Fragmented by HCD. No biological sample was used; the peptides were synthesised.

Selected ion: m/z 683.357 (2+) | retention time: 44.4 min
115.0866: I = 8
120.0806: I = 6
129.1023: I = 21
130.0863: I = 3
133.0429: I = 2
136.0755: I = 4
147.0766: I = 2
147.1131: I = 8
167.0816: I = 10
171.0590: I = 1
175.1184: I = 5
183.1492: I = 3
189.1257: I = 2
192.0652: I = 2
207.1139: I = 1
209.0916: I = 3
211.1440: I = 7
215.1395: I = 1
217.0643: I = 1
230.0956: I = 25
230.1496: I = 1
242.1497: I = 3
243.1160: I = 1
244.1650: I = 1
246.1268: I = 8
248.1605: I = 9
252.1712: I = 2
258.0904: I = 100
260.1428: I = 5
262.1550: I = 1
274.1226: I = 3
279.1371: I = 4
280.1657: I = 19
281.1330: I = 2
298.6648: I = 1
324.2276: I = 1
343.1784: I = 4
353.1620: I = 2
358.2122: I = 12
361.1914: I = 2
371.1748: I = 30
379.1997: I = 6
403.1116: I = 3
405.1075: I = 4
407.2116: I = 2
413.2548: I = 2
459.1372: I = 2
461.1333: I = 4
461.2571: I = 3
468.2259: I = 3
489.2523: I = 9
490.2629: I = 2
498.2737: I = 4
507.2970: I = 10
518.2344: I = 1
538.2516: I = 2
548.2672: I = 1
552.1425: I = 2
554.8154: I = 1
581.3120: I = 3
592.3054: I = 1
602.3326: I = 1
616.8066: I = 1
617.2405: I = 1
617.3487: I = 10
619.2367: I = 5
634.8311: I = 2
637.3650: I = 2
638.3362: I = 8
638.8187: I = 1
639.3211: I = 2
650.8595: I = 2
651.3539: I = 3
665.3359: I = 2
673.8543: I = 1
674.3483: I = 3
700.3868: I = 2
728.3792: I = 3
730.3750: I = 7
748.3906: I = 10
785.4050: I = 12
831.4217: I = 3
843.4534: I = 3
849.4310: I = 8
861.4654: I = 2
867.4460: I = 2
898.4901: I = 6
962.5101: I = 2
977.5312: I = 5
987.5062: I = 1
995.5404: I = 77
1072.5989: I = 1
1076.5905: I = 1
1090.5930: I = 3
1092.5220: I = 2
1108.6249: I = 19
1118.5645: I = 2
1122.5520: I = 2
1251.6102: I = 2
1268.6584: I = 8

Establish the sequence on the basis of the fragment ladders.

The precursor at m/z 683.357 with charge 2+ has a neutral mass of 1364.699 Da.

Series: y; read from: C-terminus; start: water plus a proton (19.018):
y1 147.1131: +128.0953 = K
y2 248.1605: +101.0474 = T
y3 379.1997: +131.0392 = M
y4 507.2970: +128.0973 = K
y5 638.3362: +131.0392 = M
y6 785.4050: +147.0688 = F
y7 898.4901: +113.0851 = L/I
y8 995.5404: +97.0503 = P
y9 1108.6249: +113.0845 = L/I
y10 1268.6584: +160.0335 = C(+57.02)
Last y ion to MH+: 97.05 = P

From the N-terminus, the b series, with one proton (1.007) as its origin:
b2 258.0904: +257.0831 = possibly C(+57.02) + P, or E + Q (order not shown)
b3 371.1748: +113.0844 = L/I
b4 468.2259: +97.0511 = P
b5 581.3120: +113.0861 = L/I
b6 728.3792: +147.0672 = F
b8 987.5062: +259.1270 = possibly K + M (order not shown)
b9 1118.5645: +131.0583 = M
From the last b ion up to MH+ less water: 229.13 = possibly K + T (order not shown)

The matching peptide is PC(+57.02)LPLFMKMTK; 1364.702 Da is its calculated mass. The steps do not tell L from I, so the letters chosen there are not shown by the ladders.

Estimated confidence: 0.99
Annotation: immonium F = 120.0806, y1-H2O = 129.1023, y1-NH3 = 130.0863, immonium C(cam) = 133.0429, y1 = 147.1131, int(LP-CO) = 183.1492, int(LP) = 211.1440, a2 = 230.0956, y2-H2O = 230.1496, int(C(+57.02)L-CO) = 246.1268, y2 = 248.1605, b2 = 258.0904, int(MK) = 260.1428, int(C(+57.02)L) = 274.1226, int(LPL) = 324.2276, a3 = 343.1784, b3-H2O = 353.1620, int(PLF) = 358.2122, y3-H2O = 361.1914, b3 = 371.1748, y3 = 379.1997, int(FMK) = 407.2116, b4 = 468.2259, int(PLFM) = 489.2523, y8^2+ = 498.2737, y4 = 507.2970, int(FMKM) = 538.2516, y9^2+ = 554.8154, b5 = 581.3120, int(PLFMK) = 617.3487, y10^2+ = 634.8311, y5 = 638.3362, prec-H2O^2+ = 674.3483, a6 = 700.3868, b6 = 728.3792, int(PLFMKM) = 748.3906, y6 = 785.4050, y7 = 898.4901, y8-H2O = 977.5312, b8 = 987.5062, y8 = 995.5404, y9 = 1108.6249, b9 = 1118.5645, y10 = 1268.6584